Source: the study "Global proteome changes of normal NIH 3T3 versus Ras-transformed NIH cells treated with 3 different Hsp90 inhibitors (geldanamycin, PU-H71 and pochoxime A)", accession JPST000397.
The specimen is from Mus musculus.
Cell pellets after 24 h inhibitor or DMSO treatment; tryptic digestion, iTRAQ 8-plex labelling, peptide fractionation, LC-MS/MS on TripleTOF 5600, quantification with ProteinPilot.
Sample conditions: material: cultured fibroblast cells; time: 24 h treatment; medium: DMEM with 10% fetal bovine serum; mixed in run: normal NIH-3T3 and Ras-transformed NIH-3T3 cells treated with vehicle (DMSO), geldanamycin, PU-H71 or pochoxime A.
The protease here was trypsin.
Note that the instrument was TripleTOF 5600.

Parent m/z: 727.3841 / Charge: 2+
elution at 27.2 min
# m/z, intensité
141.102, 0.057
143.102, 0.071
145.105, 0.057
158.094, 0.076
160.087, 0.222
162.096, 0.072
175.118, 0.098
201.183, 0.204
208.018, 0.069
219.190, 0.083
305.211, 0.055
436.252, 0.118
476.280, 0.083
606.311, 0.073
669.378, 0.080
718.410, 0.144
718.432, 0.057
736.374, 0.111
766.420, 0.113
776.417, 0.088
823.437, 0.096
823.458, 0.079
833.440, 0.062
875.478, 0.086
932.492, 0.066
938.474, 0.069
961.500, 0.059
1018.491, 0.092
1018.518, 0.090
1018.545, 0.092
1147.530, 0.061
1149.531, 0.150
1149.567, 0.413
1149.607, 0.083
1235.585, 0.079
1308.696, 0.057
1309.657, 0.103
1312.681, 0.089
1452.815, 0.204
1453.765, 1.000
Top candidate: [iTRAQ8plex]-MGQDLETSLR
Confidence: 0.99
Other possibilities: n/a
Monoisotopic mass: 1452.7549 Da; Mass error: -0.9 ppm; Matched intensity: 41%; Bonds covered: 6 of 9
Annotation:
158.094 y1-NH3
175.118 y1
305.211 tag ion
436.252 b1
476.280 y4
718.410 y6
736.374 b4
833.440 y7
961.500 y8
1018.518 y9
1149.531 b8-NH3
1453.765 parent